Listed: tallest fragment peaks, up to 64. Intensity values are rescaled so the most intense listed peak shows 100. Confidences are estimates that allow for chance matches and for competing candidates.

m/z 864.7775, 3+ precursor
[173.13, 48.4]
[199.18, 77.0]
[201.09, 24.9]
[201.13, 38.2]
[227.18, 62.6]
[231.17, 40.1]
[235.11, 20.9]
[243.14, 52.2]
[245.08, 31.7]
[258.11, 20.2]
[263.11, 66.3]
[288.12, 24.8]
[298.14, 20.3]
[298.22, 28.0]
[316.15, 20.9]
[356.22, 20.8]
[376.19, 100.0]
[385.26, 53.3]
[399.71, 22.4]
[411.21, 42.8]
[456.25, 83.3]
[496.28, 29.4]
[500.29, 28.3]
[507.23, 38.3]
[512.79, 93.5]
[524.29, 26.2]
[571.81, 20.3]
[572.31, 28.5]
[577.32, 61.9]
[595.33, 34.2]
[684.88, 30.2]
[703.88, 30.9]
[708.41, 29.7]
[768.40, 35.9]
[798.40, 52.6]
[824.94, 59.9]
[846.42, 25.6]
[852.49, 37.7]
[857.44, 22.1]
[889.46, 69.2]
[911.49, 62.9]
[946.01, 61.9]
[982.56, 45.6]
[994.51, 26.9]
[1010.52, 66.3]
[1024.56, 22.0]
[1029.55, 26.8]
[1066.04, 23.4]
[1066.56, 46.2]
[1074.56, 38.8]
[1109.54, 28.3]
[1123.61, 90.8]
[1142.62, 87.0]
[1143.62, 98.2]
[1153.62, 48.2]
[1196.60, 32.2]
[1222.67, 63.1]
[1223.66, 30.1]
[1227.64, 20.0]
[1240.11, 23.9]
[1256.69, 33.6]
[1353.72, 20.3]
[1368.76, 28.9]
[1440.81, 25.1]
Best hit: LSDEQELEIEALLDHEIDDLPR (0.99)
Modified residues: none
Error: +19.4 ppm
Explained intensity: 29%
Bond coverage: 15 of 21
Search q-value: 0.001
From protein: Phosphoglucosamine mutase (glmM, A0AAW9JVI3)
Position in protein: 122-143
Organism: Carnobacterium maltaromaticum
Fragment annotation:
a(2): 173.13
b(2): 201.13
b(3)-H2O: 298.14
internal ALL: 298.22
b(3): 316.15
internal LEI: 356.22
y(3): 385.26
y(4): 500.29
y(12) 2+: 703.88
y(13) 2+: 768.40
y(14) 2+: 824.94
y(7): 857.44
y(15) 2+: 889.46
y(16) 2+: 946.01
y(8): 994.51
y(17) 2+: 1010.52
y(18)-NH3 2+: 1066.04
y(18) 2+: 1074.56
y(9): 1109.54
y(20) 2+: 1196.60
y(21) 2+: 1240.11

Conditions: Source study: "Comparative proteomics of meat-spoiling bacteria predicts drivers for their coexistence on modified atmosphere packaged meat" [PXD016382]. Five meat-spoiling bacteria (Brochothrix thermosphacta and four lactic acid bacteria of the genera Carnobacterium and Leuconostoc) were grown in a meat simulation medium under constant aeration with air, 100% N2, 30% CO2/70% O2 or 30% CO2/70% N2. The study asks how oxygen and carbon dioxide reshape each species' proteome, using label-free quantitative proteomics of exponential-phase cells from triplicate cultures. Peptides were produced with trypsin as the protease. The measurements used Q Exactive HF-X as the mass spectrometer and HCD for fragmentation.